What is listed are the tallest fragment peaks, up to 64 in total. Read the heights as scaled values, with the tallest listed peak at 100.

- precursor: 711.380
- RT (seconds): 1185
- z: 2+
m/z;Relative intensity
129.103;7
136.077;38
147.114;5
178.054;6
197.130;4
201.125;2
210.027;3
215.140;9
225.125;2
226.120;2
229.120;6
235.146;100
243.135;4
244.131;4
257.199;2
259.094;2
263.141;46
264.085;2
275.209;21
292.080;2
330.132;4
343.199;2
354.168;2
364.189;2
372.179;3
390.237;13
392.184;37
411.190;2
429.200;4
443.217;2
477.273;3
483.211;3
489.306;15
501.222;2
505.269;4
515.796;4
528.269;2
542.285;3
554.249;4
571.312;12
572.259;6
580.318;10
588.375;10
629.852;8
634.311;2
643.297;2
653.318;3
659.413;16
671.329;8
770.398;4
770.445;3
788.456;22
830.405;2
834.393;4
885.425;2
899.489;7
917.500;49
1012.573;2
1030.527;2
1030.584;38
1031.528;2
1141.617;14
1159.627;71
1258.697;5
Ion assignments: y1 147.114; y2 275.209; y3 390.237; y4 489.306; y5 588.375; y6 659.413; y7 788.456; y8 917.500; y9 1030.584; y9(2+) 515.796; y10 1159.627; y10(2+) 580.318; y11 1258.697; y11(2+) 629.852; b2 263.141; b3 392.184; b4 505.269; b5 634.311; b7 834.393; y1-H2O 129.103; y2-H2O 257.199; y7-H2O 770.445; y8-H2O 899.489; y9-H2O 1012.573; y10-H2O 1141.617; y10-H2O(2+) 571.312; a2 235.146; a3 364.189; a4 477.273; int. VE-CO 201.125; int. EI-CO 215.140; int. EI-H2O 225.125; int. VE 229.120; int. EI 243.135; int. DK 244.131; int. EE 259.094; int. EEA 330.132; int. VDK 343.199; int. EIE-H2O 354.168; int. EIE 372.179; int. EEAV 429.200; int. IEEA 443.217; int. EIEE 501.222; imm. Y 136.077
Suggested sequence: YVEIEEAVVDKK
Confidence in the match: almost certain
PTMs: none
Intensity explained: 90%
Cleavages seen: 11 of 11
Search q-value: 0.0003

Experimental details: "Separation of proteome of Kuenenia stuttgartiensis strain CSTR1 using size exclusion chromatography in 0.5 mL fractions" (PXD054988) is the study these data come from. Derived from Candidatus Kuenenia stuttgartensis. Recorded for this sample: run type: fraction series; strain: CSTR1; material: cell extract; extract: size exclusion fraction F3 (0.5 mL); fraction: F3. The protein sample was treated with trypsin for digestion. Recorded with HCD fragmentation (instrument: Orbitrap Fusion).